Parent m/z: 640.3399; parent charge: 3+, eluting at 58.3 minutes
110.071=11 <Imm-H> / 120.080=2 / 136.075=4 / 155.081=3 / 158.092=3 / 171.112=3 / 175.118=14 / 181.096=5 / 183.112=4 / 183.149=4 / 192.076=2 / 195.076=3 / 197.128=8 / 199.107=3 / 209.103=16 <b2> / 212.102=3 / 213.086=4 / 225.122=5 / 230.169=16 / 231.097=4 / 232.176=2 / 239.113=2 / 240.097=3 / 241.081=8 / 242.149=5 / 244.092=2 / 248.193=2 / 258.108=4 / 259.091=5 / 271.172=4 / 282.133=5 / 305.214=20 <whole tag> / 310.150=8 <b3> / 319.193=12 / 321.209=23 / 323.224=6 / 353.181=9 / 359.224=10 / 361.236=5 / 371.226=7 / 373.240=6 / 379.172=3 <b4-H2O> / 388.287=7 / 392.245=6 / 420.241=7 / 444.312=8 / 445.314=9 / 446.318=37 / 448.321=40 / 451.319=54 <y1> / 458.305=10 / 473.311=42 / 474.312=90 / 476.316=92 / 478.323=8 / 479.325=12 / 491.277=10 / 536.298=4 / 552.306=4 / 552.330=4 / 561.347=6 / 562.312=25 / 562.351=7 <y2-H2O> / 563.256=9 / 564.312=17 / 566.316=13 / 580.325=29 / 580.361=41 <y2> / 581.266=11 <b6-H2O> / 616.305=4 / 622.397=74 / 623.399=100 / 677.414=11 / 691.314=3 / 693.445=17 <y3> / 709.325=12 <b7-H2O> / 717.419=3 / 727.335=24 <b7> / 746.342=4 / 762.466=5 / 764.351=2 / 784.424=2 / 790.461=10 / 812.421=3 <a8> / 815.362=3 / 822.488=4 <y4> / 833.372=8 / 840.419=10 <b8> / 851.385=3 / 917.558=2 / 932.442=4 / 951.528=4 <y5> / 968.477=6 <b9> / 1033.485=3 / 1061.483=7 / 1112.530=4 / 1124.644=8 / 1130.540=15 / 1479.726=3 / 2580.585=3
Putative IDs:
1) AHTSTTQLQEELEK(tmtpro)	0.99
Modifications: a TMTpro tag on K14
Molecular formula: C75[13C]7H136N20[15N]2O30
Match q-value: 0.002
Protein: SEC23-interacting protein (Sec23ip, Q6NZC7)
Protein positions: 889-902
Species: Mus musculus
Neutral mass: 1917.998 Da
Residues the ladder does not order: A1-H2, S4-Q7

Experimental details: The sample derives from Mus musculus. Experimental condition: material: chondrocytes; extract: total protein (unenriched); fraction: 11. Enzyme used for proteolysis: trypsin. MS instrument: Orbitrap Fusion Lumos.